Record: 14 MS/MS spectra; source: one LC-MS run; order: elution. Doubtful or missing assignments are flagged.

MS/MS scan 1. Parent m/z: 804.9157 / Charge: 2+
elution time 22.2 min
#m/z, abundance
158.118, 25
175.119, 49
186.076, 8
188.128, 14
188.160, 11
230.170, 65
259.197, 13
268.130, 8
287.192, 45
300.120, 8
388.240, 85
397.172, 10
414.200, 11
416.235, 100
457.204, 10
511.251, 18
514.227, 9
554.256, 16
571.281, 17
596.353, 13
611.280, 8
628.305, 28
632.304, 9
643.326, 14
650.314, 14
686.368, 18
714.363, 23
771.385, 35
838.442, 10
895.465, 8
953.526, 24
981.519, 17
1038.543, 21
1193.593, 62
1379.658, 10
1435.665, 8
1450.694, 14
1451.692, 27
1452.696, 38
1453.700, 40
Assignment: [+229.1629]-GEP[+15.9949]GGAGPIGPP[+15.9949]GER
Confidence: 0.70
Identified fragments:
* 175.12 = y1
* 230.17 = whole tag
* 259.20 = a1
* 268.13 = int(GPP[+15.9949])
* 287.19 = b1
* 300.12 = int(EP[+15.9949]G)
* 388.24 = a2
* 397.17 = int(PP[+15.9949]GE)
* 416.24 = b2
* 457.20 = y4-NH3
* 554.26 = y5-NH3
* 571.28 = y5
* 611.28 = y6-NH3
* 628.31 = y6
* 643.33 = b5
* 686.37 = a6
* 714.36 = b6
* 771.39 = b7
* 838.44 = y8
* 895.47 = y9
* 953.53 = a9
* 981.52 = b9
* 1038.54 = b10
* 1193.59 = y13

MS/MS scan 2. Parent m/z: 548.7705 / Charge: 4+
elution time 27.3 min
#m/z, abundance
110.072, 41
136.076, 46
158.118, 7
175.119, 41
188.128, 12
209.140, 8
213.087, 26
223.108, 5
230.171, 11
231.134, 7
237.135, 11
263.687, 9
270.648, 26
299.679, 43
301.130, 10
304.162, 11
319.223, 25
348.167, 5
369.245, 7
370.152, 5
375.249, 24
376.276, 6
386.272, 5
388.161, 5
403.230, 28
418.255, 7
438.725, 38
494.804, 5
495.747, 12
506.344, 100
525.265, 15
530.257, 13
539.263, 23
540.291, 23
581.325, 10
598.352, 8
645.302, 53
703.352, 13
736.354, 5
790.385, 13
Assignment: [+229.1629]-RPDYDGGSPN[+0.9840]LSYHVER
Confidence: 0.95
Modifications: a TMT 6/10/11-plex tag on the N-terminus and deamidation on N10
Formula: C92[13C]4H143N26[15N]O32
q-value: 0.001
Protein's organism: Mus musculus
Order taken from the database: P2-D3, Y4-D5, P9-N10
Identified fragments:
* 110.07 = imm(H)
* 136.08 = imm(Y)
* 175.12 = y1
* 209.14 = int(HV-CO)
* 213.09 = int(PD)
* 230.17 = whole tag
* 237.14 = int(HV)
* 270.65 = y4^2
* 299.68 = b3^2
* 301.13 = int(YH)
* 304.16 = y2
* 370.15 = int(SYH-H2O)
* 386.27 = b1
* 388.16 = int(SYH)
* 403.23 = y3
* 438.73 = b5^2
* 495.75 = b7^2
* 530.26 = b8-H2O^2
* 539.26 = b8^2
* 540.29 = y4
* 581.33 = b3-NH3
* 598.35 = b3
* 645.30 = b10^2
* 703.35 = y5
* 736.35 = b12-H2O^2
* 790.39 = y6

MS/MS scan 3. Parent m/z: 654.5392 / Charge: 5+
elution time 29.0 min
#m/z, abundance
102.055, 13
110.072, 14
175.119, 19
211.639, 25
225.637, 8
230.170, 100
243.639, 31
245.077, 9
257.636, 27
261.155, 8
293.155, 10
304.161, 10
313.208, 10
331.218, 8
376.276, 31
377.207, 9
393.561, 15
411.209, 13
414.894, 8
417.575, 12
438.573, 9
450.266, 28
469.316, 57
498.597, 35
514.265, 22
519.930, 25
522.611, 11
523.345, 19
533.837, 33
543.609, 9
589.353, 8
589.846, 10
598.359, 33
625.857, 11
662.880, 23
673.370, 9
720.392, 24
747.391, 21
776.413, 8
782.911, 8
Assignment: [+229.1629]-M[+15.9949]HAGQDK[+229.1629]AEDAAEDEEEGK[+229.1629]FK[+229.1629] via the M+1 peak
Confidence: 0.98
Modifications: a TMT 6/10/11-plex tag on the N-terminus, oxidation on M1, a TMT 6/10/11-plex tag on K7, a TMT 6/10/11-plex tag on K19 and a TMT 6/10/11-plex tag on K21
Formula: C128[13C]16H227N31[15N]4O48S
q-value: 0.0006
Protein's organism: Mus musculus
Order taken from the database: G4-K7, E9-D10, A12-E13, G18-K19
Identified fragments:
* 102.06 = imm(E)
* 110.07 = imm(H)
* 230.17 = whole tag
* 245.08 = int(ED)
* 257.64 = b2^2
* 293.16 = b3^2
* 376.28 = y1
* 377.21 = b1
* 414.89 = b7^3
* 438.57 = b8^3
* 450.27 = b2-CH4SO
* 469.32 = y4^2
* 514.27 = b2
* 519.93 = b10^3
* 523.35 = y2
* 533.84 = y5^2
* 543.61 = b11^3
* 589.35 = y6-H2O^2
* 589.85 = y6-NH3^2
* 598.36 = y6^2
* 662.88 = y7^2
* 673.37 = int(DK[+229.1629]AE)
* 720.39 = y8^2

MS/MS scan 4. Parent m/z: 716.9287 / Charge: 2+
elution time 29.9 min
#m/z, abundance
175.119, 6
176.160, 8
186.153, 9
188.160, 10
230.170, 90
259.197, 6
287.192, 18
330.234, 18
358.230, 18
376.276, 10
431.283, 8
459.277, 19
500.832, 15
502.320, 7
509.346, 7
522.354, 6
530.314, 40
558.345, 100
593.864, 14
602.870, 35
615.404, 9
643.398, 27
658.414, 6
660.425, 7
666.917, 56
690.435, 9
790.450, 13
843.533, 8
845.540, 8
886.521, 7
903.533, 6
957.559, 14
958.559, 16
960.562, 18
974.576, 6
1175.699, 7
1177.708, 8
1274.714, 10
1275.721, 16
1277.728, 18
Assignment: [+229.1629]-GATAIK[+100.0160]DAK[+229.1629]
Confidence: 0.55
Identified fragments:
* 230.17 = whole tag
* 259.20 = a1
* 287.19 = b1
* 330.23 = a2
* 358.23 = b2
* 376.28 = y1
* 431.28 = a3
* 459.28 = b3
* 502.32 = a4
* 530.31 = b4
* 615.40 = a5
* 643.40 = b5
* 790.45 = y4
* 903.53 = y5
* 974.58 = y6

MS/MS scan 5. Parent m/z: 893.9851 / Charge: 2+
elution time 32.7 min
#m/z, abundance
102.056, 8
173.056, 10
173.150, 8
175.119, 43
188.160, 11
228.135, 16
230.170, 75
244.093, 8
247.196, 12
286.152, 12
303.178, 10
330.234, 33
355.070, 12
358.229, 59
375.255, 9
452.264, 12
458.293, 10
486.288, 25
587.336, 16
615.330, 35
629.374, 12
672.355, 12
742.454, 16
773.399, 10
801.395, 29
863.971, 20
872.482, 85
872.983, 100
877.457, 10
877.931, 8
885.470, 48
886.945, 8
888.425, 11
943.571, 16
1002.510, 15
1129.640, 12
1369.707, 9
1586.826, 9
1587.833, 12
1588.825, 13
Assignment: [+229.1629]-QQEGESRLNLVQR via the M+1 peak
Confidence: 0.85
Other candidates: [+229.1629]-QQEGESRLN[+0.9840]LVQR [0.05]
Either deamidation, or the instrument picked a heavier isotope.
Modifications: a TMT 6/10/11-plex tag on the N-terminus
Formula: C71[13C]4H129N24[15N]O25
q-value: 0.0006
Order taken from the database: N9-V11
Identified fragments (best match):
* 102.06 = imm(E)
* 175.12 = y1
* 230.17 = whole tag
* 286.15 = y2-NH3
* 303.18 = y2
* 330.23 = a1
* 358.23 = b1
* 458.29 = a2
* 486.29 = b2
* 587.34 = a3
* 615.33 = b3
* 629.37 = y5
* 672.36 = b4
* 742.45 = y6
* 773.40 = a5
* 801.40 = b5
* 888.43 = b6

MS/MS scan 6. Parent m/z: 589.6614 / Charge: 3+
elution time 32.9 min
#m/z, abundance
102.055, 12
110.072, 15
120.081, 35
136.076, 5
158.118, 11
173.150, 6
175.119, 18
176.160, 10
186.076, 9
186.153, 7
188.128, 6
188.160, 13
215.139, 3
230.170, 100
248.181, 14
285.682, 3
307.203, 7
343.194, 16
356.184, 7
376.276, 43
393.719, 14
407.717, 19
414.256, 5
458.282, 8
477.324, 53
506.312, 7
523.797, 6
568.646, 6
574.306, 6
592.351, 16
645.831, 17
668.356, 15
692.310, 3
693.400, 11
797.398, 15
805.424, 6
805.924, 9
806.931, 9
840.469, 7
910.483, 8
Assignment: [+229.1629]-PSRDELFTDTK[+229.1629]
Confidence: 0.99
Modifications: a TMT 6/10/11-plex tag on the N-terminus and a TMT 6/10/11-plex tag on K11
Formula: C72[13C]8H129N17[15N]2O25
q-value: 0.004
Protein's organism: Mus musculus
Order taken from the database: P1-S2
Identified fragments:
* 102.06 = imm(E)
* 120.08 = imm(F)
* 230.17 = whole tag
* 285.68 = b3^2
* 343.19 = b4^2
* 376.28 = y1
* 407.72 = b5^2
* 414.26 = b2
* 477.32 = y2
* 592.35 = y3
* 645.83 = b9^2
* 668.36 = b4-NH3
* 693.40 = y4
* 797.40 = b5-NH3
* 840.47 = y5
* 910.48 = b6-NH3

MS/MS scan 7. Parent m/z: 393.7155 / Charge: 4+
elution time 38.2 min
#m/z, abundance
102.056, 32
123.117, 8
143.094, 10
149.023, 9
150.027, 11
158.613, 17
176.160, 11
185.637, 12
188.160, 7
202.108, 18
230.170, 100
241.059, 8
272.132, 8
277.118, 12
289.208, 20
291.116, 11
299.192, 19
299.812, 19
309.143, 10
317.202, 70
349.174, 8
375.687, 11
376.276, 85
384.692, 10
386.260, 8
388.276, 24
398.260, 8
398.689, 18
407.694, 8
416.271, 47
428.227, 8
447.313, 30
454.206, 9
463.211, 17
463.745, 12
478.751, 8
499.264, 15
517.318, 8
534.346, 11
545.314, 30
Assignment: [+229.1629]-SVEAAAELSAK[+229.1629] with a calcium ion in place of two protons (+37.947 Da) (unlocalised)
Confidence: 0.90
Protein's organism: Mus musculus
Identified fragments:
* 102.06 = imm(E)
* 230.17 = whole tag
* 289.21 = a1
* 317.20 = b1
* 376.28 = y1
* 388.28 = a2
* 398.26 = b2-H2O
* 416.27 = b2
* 447.31 = y2
* 478.75 = y7^2
* 517.32 = a3
* 534.35 = y3
* 545.31 = b3

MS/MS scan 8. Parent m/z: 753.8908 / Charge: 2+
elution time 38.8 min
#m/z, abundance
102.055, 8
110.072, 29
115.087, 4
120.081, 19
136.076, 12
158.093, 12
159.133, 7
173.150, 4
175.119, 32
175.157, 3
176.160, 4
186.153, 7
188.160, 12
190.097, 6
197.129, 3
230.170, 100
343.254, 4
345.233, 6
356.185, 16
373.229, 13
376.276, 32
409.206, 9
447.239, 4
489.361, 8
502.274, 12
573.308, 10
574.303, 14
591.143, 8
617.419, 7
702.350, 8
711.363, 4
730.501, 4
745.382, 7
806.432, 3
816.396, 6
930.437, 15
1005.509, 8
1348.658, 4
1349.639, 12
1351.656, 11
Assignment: [+229.1629]-E[+14.0157]EAENNLAAFR
Confidence: 0.90
Modifications: a TMT 6/10/11-plex tag on the N-terminus and methylation on E1
Formula: C62[13C]4H104N17[15N]O22
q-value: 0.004
Protein's organism: Mus musculus
Order taken from the database: L7-F10
Identified fragments:
* 102.06 = imm(E)
* 120.08 = imm(F)
* 158.09 = y1-NH3
* 175.12 = y1
* 230.17 = whole tag
* 345.23 = a1
* 373.23 = b1
* 447.24 = y4-NH3
* 502.27 = b2
* 573.31 = b3
* 702.35 = b4
* 745.38 = p-NH3^2
* 816.40 = b5
* 930.44 = b6
* 1005.51 = y9

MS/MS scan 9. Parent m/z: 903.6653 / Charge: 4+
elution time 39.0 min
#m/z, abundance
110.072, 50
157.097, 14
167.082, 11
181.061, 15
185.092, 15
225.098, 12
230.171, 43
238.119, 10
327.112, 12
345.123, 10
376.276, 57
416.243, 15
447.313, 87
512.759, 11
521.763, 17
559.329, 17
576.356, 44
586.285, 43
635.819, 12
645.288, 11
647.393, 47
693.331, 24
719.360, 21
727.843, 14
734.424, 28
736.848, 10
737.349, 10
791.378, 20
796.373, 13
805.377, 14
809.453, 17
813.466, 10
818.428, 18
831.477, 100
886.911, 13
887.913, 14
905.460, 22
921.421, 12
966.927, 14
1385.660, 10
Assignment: [+229.1629]-SLEC[+57.0215]VSHEVDSHYC[+57.0215]PSC[+57.0215]LENM[+15.9949]PSAEAK[+229.1629] via the M+1 peak
Confidence: 0.75
Other candidates: [+229.1629]-SLEC[+57.0215]VSHEVDSHYC[+57.0215]P[+15.9949]SC[+57.0215]LENMPSAEAK[+229.1629] via the M+1 peak [0.20]
The doubt is over which residue is modified.
Protein's organism: Mus musculus
Identified fragments (best match):
* 110.07 = imm(H)
* 157.10 = int(PS-CO)
* 167.08 = int(PS-H2O)
* 185.09 = int(PS)
* 225.10 = int(SH)
* 230.17 = whole tag
* 327.11 = int(C[+57.0215]PS-H2O)
* 345.12 = int(C[+57.0215]PS)
* 376.28 = y1
* 416.24 = y6^2
* 447.31 = y2
* 512.76 = b7-H2O^2
* 521.76 = b7^2
* 559.33 = b3
* 576.36 = y3
* 586.29 = b8^2
* 635.82 = b9^2
* 647.39 = y4
* 693.33 = b10^2
* 719.36 = b4
* 727.84 = b11-H2O^2
* 734.42 = y5
* 736.85 = b11^2
* 737.35 = b11^2+i
* 791.38 = y12^2
* 796.37 = b12-H2O^2
* 805.38 = b12^2
* 813.47 = y6-H2O
* 818.43 = b5
* 831.48 = y6
* 886.91 = b13^2
* 905.46 = b6
* 966.93 = b14^2
* 1385.66 = b10

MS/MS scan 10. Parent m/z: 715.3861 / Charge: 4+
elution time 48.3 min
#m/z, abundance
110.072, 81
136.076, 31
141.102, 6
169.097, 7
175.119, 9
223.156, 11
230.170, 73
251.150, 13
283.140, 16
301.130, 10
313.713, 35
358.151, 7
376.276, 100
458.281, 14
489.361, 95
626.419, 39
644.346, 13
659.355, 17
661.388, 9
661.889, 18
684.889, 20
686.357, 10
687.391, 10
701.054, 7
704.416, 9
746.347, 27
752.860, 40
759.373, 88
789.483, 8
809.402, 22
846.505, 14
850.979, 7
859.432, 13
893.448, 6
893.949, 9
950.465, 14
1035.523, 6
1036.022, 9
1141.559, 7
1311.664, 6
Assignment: [+229.1629]-K[+100.0160]GEDPFRTEDLPANLGYHLK[+229.1629]
Confidence: 0.90
Modifications: a TMT 6/10/11-plex tag on the N-terminus, succinylation on K1 and a TMT 6/10/11-plex tag on K20
Formula: C123[13C]8H202N30[15N]2O39
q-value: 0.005
Protein's organism: Mus musculus
Order taken from the database: G2-E3, P5-D10, P12-A13
Identified fragments:
* 110.07 = imm(H)
* 136.08 = imm(Y)
* 141.10 = int(PA-CO)
* 169.10 = int(PA)
* 223.16 = int(HL-CO)
* 230.17 = whole tag
* 251.15 = int(HL)
* 283.14 = int(PAN)
* 301.13 = int(YH)
* 313.71 = y3^2
* 358.15 = int(GYH)
* 376.28 = y1
* 458.28 = b1
* 489.36 = y2
* 626.42 = y3
* 644.35 = b3
* 746.35 = int(PFRTED)
* 752.86 = b10^2
* 759.37 = b4
* 789.48 = y4
* 809.40 = b11^2
* 846.51 = y5
* 893.45 = b13^2
* 893.95 = b13^2+i
* 950.47 = b14^2
* 1035.52 = b16^2
* 1036.02 = b16^2+i

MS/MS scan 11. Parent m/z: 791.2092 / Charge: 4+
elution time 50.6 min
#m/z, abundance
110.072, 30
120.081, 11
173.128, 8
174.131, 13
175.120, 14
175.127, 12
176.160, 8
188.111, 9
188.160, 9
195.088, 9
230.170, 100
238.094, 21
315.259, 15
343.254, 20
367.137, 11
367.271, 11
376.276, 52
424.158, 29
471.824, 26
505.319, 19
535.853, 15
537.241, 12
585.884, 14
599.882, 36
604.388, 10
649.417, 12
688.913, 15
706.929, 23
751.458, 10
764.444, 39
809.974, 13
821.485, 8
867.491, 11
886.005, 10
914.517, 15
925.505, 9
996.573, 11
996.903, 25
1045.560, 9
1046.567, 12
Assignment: no confident match

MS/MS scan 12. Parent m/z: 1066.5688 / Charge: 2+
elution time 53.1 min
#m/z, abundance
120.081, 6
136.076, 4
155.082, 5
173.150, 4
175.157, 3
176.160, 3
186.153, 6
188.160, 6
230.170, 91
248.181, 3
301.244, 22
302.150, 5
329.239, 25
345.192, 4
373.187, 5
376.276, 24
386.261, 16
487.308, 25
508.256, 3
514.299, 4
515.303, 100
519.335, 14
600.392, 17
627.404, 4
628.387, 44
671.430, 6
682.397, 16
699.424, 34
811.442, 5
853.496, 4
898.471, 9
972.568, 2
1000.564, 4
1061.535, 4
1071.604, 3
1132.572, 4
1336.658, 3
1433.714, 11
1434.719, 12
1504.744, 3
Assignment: [+229.1629]-VGEIAPGFAYSEYE[+14.0157]K[+229.1629]
Confidence: 0.90
Modifications: a TMT 6/10/11-plex tag on the N-terminus, methylation on E14 and a TMT 6/10/11-plex tag on K15
Formula: C94[13C]8H152N18[15N]2O29
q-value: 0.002
Protein's organism: Mus musculus
Order taken from the database: none
Identified fragments:
* 120.08 = imm(F)
* 136.08 = imm(Y)
* 155.08 = int(PG)
* 230.17 = whole tag
* 301.24 = a1
* 302.15 = int(PGF)
* 329.24 = b1
* 373.19 = int(APGF)
* 376.28 = y1
* 386.26 = b2
* 487.31 = a3
* 515.30 = b3
* 519.34 = y2
* 600.39 = a4
* 628.39 = b4
* 671.43 = a5
* 682.40 = y3
* 699.42 = b5
* 811.44 = y4
* 853.50 = b7
* 898.47 = y5
* 972.57 = a8
* 1000.56 = b8
* 1061.54 = y6
* 1071.60 = b9
* 1132.57 = y7
* 1336.66 = y9
* 1433.71 = y10
* 1434.72 = y10+i
* 1504.74 = y11

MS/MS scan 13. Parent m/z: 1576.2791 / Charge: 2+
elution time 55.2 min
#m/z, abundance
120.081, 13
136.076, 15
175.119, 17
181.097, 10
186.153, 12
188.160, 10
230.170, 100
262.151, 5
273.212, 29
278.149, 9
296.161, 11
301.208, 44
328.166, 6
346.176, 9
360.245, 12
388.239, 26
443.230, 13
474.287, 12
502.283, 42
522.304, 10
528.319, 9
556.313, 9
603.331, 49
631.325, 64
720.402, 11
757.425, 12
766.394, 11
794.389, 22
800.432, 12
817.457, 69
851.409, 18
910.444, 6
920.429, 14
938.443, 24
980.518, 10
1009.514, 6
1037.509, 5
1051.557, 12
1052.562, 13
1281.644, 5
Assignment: [+229.1629]-ASNEYGSVSC[+57.0215]TATLTVTEAYPPTFLSR
Confidence: 0.99
Modifications: a TMT 6/10/11-plex tag on the N-terminus and carbamidomethylation on C10
Formula: C135[13C]4H216N33[15N]O47S
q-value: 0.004
Protein's organism: Mus musculus
Order taken from the database: S9-V16, T17-E18, P22-T23, F24-L25
Identified fragments:
* 120.08 = imm(F)
* 136.08 = imm(Y)
* 175.12 = y1
* 230.17 = whole tag
* 262.15 = y2
* 273.21 = a1
* 278.15 = int(PPT-H2O)
* 296.16 = int(PPT)
* 301.21 = b1
* 328.17 = int(PTF-H2O)
* 346.18 = int(PTF)
* 360.25 = a2
* 388.24 = b2
* 443.23 = int(PPTF)
* 474.29 = a3
* 502.28 = b3
* 522.30 = y4
* 556.31 = int(PPTFL)
* 603.33 = a4
* 631.33 = b4
* 720.40 = y6
* 766.39 = a5
* 794.39 = b5
* 800.43 = y7-NH3
* 817.46 = y7
* 851.41 = b6
* 910.44 = a7
* 920.43 = b7-H2O
* 938.44 = b7
* 980.52 = y8
* 1009.51 = a8
* 1037.51 = b8
* 1051.56 = y9
* 1052.56 = y9+i
* 1281.64 = y11

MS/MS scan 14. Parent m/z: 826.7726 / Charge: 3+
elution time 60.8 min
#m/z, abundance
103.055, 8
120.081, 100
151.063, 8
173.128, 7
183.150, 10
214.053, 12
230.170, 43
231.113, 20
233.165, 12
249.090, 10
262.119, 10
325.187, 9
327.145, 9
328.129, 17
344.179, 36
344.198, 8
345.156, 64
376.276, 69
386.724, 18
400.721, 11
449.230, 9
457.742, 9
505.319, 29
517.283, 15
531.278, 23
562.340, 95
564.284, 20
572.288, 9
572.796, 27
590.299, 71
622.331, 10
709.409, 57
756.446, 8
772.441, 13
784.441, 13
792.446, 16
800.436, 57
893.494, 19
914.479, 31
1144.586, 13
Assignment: no reliable match

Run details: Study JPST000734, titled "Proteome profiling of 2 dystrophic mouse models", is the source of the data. Sample from Mus musculus. The sample: strain: C57BL/6 background; material: tibialis anterior muscle; health: mixed: healthy and Duchenne muscular dystrophy models; time: 80 weeks of age; multiplexed genotypes: wild type, mdx, mdx52 (3 mice each); fraction: IEF fraction 49. Protein cleavage by trypsin. Instrument: Q Exactive, HCD.